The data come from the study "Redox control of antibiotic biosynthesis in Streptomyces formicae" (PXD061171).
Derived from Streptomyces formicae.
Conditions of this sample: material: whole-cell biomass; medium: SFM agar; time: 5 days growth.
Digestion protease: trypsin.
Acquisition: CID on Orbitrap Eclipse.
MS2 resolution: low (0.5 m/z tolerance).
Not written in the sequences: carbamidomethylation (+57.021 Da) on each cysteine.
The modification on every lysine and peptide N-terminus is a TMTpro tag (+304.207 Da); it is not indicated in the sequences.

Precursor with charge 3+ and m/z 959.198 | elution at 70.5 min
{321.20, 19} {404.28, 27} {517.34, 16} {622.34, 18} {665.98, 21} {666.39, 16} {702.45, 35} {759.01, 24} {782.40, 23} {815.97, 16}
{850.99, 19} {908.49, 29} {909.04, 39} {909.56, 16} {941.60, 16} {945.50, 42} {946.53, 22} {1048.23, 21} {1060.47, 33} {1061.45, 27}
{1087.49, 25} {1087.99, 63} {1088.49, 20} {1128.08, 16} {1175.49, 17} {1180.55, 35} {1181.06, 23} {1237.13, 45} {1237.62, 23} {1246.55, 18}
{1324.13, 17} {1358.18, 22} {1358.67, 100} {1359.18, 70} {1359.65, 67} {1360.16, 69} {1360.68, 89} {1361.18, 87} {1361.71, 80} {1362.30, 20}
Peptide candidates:
* VLGQPVKGELADDYCGGGK - confident, 99%
Modified residues: only the fixed ones
Intensity explained: 40%
Bonds covered: 11 of 18
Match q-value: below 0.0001
Protein match: Putative penicillin acylase (KY5_1558c, A0A291Q500)
Protein positions: 855-873
Species: Streptomyces formicae
Observed mass: 2874.572 Da
Residues the ladder does not order: G3-Q4, P5-K7, G8-E9, G16-K19
Fragment annotation: 404.28 b1; 517.34 b2; 622.34 y4; 665.98 b7^2+; 702.45 b4; 759.01 b9^2+; 782.40 y5; 815.97 b10^2+; 850.99 b11^2+; 909.04 b12^2+; 945.50 y6; 946.53 y6 M+1; 1060.47 y7; 1061.45 y7 M+1; 1087.99 y15^2+; 1128.08 b15^2+; 1175.49 y8; 1180.55 y17^2+; 1237.13 y18^2+; 1246.55 y9